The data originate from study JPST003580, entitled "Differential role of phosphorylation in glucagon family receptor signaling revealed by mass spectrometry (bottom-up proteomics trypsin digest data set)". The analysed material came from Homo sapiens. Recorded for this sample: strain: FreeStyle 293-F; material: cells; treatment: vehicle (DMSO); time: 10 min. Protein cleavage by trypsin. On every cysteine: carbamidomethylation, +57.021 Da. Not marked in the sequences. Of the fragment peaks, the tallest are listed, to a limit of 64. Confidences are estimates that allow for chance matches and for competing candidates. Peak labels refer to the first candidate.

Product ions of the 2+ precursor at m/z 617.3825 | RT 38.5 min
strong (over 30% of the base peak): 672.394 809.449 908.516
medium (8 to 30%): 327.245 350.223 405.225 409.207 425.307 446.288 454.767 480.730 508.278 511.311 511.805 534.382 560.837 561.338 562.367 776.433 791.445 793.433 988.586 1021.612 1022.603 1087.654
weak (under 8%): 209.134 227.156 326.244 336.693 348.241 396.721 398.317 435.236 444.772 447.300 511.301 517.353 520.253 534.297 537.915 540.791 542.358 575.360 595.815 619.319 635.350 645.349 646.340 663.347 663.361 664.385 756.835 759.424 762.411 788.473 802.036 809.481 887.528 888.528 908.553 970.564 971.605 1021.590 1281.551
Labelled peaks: 446.29 y4, 672.39 y6 +PE, 336.69 y6^2, 809.45 y7 +H, 405.23 y7^2, 908.52 y8 +V, 454.77 y8^2, 1021.61 y9 +I, 511.30 y9^2, 560.84 y10^2 +V, 326.24 b3 +LVI, 425.31 b4 +V, 562.37 b5 +H, 788.47 b7 +PE, 887.53 b8 +V, 988.59 b9 +T, 1087.65 b10 +V, 791.45 y7-H2O, 396.72 y7-NH3^2, 970.56 b9-H2O, 561.34 y10^2 isotope, 888.53 b8 isotope
ID: LVIVHPEVTVK
Estimated confidence: 99%
Mods: none | Formula: C58H100N14O15 | Monoisotopic mass: 1232.7493 Da | Mass error: +1.0 ppm | Share of listed intensity explained: 58% | Bonds covered: 9 of 10 | Species: Homo sapiens | Neutral mass: 1232.750 Da | Residues whose order the peaks leave open: P6-E7